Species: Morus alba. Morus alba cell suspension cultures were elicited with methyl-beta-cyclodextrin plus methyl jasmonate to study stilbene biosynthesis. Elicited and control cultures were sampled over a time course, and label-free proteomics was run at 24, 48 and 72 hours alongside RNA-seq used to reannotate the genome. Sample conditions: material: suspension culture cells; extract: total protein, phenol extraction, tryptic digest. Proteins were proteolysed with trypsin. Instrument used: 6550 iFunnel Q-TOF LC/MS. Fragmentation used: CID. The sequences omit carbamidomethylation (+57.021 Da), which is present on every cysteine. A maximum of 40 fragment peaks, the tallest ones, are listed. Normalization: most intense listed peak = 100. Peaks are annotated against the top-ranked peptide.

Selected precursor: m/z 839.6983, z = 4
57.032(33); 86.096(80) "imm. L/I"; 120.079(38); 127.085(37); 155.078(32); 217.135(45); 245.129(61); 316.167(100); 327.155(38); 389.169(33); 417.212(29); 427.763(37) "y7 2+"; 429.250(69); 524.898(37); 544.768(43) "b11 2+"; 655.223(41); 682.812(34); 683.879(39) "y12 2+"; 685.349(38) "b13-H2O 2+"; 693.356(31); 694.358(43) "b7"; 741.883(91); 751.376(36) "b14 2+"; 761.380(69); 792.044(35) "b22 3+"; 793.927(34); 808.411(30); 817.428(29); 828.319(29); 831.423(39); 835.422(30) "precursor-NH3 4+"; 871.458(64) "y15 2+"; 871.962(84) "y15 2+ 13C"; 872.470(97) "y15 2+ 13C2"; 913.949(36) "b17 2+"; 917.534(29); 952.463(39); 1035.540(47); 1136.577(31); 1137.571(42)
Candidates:
- EGVHTAVSHGLWLNIPDYDAPTQLVKPLER	60%
- other	40%